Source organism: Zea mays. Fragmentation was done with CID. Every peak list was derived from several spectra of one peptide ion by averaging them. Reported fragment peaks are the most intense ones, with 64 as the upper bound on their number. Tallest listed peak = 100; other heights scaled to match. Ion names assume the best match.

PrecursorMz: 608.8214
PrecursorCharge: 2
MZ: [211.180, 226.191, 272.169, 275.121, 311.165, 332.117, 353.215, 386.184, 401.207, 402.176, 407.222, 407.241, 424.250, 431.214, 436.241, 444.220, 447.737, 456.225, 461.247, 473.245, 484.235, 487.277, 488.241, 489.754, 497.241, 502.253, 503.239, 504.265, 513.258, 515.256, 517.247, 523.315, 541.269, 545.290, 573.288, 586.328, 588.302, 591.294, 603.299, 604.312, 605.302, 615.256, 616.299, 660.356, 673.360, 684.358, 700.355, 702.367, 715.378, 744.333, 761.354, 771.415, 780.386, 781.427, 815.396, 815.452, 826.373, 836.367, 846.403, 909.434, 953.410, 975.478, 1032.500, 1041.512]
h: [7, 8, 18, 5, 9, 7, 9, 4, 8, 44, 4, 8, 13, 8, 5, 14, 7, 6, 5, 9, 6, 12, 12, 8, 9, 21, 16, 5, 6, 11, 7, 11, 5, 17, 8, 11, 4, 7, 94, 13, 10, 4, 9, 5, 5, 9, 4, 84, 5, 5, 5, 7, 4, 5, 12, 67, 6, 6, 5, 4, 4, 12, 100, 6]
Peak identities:
y2 272.17
y3 401.21
y4 502.25
y5 603.30
y6 702.37
y7 815.45
y8 975.48
y8²⁺ 488.24
y9 1032.50
y10²⁺ 573.29
b4 402.18
b5 515.26
b7 715.38
y4-H2O 484.24
y6-H2O 684.36
b5-H2O 497.24
int(LGC(+57.02)L) 444.22
y5 13C 604.31
Proposed peptide: ALGC(+57.02)LVTTEPR, probability 0.99
Modifications: carbamidomethylation on C4 | Bonds covered: 9 of 10